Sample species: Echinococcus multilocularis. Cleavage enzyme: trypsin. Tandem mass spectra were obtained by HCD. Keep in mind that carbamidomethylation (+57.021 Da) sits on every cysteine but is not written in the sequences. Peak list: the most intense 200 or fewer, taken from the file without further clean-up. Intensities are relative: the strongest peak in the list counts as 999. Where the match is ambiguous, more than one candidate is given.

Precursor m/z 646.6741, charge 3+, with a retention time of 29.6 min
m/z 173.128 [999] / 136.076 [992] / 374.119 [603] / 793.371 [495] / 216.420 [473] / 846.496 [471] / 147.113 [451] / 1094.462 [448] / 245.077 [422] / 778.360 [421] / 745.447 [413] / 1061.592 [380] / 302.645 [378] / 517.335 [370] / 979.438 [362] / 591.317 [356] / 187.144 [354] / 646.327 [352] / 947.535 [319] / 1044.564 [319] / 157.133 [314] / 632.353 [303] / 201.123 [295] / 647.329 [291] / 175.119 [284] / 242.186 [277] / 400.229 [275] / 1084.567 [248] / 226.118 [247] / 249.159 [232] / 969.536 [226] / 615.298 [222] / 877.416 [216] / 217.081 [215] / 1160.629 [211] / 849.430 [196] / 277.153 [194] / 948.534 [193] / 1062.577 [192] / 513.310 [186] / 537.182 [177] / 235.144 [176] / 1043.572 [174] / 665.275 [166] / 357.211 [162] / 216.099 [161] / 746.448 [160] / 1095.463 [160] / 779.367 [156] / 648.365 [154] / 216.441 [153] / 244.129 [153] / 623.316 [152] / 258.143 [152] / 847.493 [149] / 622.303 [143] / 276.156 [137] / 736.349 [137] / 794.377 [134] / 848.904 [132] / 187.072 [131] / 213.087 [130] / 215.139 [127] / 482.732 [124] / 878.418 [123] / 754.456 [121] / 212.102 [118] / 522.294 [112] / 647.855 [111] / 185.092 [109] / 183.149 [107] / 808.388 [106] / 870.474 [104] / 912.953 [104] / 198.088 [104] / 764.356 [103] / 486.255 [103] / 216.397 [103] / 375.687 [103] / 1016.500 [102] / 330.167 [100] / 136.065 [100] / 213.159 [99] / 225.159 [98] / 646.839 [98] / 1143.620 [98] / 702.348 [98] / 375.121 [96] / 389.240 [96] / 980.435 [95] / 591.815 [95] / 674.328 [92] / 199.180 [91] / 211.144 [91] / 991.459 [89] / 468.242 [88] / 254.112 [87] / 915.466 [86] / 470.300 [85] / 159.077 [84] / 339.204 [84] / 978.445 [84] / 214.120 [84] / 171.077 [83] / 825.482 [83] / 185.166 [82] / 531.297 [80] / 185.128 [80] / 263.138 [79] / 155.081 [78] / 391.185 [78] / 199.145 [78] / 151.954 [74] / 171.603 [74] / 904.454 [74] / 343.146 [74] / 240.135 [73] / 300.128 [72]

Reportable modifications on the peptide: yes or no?
None.

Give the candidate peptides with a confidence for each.
  LKDEEYVNTTLDKLEK - firm, 99%

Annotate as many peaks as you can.
136.076 = immonium Y; 147.113 = y1; 225.159 = b2-NH3; 242.186 = b2; 258.143 = y2-H2O; 276.156 = y2; 330.167 = int(TLD); 339.204 = b3-H2O; 357.211 = b3; 374.119 = int(DEE); 375.121 = int(DEE) M+1; 389.240 = y3; 468.242 = b4-H2O; 470.300 = int(LDKL); 486.255 = b4; 517.335 = y4; 522.294 = y9-H2O²⁺; 531.297 = y9²⁺; 537.182 = int(DEEY); 615.298 = b5; 632.353 = y5; 702.348 = b12-H2O²⁺; 745.447 = y6; 746.448 = y6 M+1; 778.360 = b6; 779.367 = b6 M+1; 846.496 = y7; 847.493 = y7 M+1; 848.904 = y14²⁺; 849.430 = a7; 877.416 = b7; 878.418 = b7 M+1; 904.454 = y15-NH3²⁺; 912.953 = y15²⁺; 947.535 = y8; 948.534 = y8 M+1; 991.459 = b8; 1043.572 = y9-H2O; 1044.564 = y9-NH3; 1061.592 = y9; 1143.620 = y10-NH3; 1160.629 = y10

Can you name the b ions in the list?
b2, b3, b4, b5, b6, b7 and b8.